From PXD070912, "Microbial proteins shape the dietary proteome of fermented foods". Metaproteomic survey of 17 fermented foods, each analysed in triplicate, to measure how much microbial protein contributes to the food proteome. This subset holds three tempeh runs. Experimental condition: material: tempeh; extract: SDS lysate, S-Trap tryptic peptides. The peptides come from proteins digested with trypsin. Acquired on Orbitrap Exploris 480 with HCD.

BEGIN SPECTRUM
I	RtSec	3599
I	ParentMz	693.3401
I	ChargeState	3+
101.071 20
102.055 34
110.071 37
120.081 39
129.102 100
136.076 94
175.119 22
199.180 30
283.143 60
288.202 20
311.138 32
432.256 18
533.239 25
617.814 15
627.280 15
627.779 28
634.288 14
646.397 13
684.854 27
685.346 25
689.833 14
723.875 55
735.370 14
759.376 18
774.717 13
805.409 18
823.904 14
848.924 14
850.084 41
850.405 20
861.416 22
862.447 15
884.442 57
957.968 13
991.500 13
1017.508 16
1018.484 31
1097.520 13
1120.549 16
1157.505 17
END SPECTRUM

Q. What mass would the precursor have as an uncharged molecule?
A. 2076.998 Da. Working: subtract the proton mass 1.00728 from the m/z, then multiply by 3.

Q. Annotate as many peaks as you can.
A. {"102.055": "immonium E", "120.081": "immonium F", "136.076": "immonium Y", "175.119": "y1", "283.143": "a2", "311.138": "b2", "432.256": "y4", "723.875": "y13²⁺", "805.409": "y14²⁺", "848.924": "y15²⁺", "884.442": "y16²⁺", "957.968": "y17²⁺", "991.500": "y9", "1120.549": "y10"}

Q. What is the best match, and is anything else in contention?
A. YFASYPTKEESETLVSAR
Confidence: 99%

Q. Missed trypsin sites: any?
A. The enzyme failed to cut after K8, giving a count of 1.